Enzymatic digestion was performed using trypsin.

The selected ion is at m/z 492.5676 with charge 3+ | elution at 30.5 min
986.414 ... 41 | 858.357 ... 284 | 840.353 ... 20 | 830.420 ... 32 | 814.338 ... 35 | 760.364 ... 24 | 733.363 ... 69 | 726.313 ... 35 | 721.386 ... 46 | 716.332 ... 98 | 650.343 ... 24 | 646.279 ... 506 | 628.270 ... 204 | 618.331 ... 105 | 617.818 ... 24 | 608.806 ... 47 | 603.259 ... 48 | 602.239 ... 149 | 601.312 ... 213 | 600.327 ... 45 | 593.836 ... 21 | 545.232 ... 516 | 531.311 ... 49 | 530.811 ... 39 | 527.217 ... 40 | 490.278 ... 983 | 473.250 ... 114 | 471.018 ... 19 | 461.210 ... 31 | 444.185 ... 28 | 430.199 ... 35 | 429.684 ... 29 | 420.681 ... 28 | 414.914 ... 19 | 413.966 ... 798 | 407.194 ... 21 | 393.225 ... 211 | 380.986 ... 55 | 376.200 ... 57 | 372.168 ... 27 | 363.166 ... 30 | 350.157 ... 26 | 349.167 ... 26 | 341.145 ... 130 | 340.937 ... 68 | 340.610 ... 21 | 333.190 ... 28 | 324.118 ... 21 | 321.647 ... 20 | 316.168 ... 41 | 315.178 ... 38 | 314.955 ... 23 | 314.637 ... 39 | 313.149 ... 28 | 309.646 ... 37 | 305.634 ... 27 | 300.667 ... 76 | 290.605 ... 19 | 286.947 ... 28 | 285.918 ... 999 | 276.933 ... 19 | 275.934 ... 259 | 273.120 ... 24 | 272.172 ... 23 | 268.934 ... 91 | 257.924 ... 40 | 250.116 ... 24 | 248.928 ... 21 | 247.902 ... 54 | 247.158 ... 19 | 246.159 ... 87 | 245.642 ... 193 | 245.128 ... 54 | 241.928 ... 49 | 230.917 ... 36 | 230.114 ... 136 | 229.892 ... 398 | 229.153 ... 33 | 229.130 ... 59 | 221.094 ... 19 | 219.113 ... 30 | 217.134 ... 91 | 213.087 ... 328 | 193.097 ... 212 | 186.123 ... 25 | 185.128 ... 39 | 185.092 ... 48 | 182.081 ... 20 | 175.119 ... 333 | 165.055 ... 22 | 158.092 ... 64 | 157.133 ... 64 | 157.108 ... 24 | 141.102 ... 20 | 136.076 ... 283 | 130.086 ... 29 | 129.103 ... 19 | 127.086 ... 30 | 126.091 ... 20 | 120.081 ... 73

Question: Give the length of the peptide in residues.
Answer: 13 residues long.

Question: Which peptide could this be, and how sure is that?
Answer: TGRDDTPDQPFAR
Chance of being right: 99%
Other candidates: none in contention

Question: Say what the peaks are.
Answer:
ion	m/z
immonium F	120.081
y1-H2O	157.108
b3++	158.092
y1	175.119
PD-CO internal	185.092
PD internal	213.087
PF-CO internal	217.134
FA internal	219.113
y2-NH3	229.130
PF internal	245.128
y4++	245.642
y2	246.159
b5++	273.120
b6-H2O++	314.637
b3	315.178
PFA internal	316.168
PDQ internal	341.145
b7-H2O++	363.166
b7++	372.168
y3-NH3	376.200
y3	393.225
y7-NH3++	407.194
b8-H2O++	420.681
b8++	429.684
b4	430.199
GRDD internal	444.185
y4-NH3	473.250
y4	490.278
b5-H2O	527.217
b5	545.232
y5-NH3	601.312
y5	618.331
b6-H2O	628.270
b6	646.279
y6-NH3	716.332
b7-NH3	726.313
y6	733.363
y7	830.420
b8-H2O	840.353
b8	858.357
b9	986.414

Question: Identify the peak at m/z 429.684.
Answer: The peak at m/z 429.684 is b8++: the first 8 residues (TGRDDTPD), charge 2+.

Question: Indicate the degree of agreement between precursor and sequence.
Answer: The calculated m/z comes out at 492.5673, for an error of +0.6 ppm.